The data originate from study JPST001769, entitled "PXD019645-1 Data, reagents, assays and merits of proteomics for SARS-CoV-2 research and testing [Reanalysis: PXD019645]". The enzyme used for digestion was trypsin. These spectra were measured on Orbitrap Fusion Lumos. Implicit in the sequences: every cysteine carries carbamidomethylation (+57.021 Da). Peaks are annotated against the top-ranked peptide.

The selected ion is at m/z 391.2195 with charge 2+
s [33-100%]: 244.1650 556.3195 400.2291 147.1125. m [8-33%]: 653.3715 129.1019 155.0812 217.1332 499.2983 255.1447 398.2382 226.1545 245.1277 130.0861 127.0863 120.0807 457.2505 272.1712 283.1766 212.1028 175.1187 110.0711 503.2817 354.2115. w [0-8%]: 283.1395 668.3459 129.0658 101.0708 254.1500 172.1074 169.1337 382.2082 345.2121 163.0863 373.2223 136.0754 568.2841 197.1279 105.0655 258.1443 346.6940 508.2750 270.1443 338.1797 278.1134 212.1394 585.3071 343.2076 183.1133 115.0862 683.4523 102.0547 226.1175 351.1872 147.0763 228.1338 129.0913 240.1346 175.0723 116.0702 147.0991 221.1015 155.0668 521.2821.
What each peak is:
y1 +R: 175.1187
y2 +P: 272.1712
y3 +A: 343.2076
y4 +G: 400.2291
y5 +V: 499.2983
y6 +G: 556.3195
y7 +P: 653.3715
b2 +AG: 129.0658
b3 +P: 226.1175
b4 +G: 283.1395
b5 +V: 382.2082
y2-NH3: 255.1447
a2: 101.0708
a5: 354.2115
internal GPG: 212.1028
internal VGA: 228.1338
internal PGV: 254.1500
Potential peptides: {"AGPGVGAPR": "confident"}
Mods: none | Elemental formula: C33H56N12O10 | Matched intensity: 41% | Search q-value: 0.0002 | Precursor neutral mass: 780.424 Da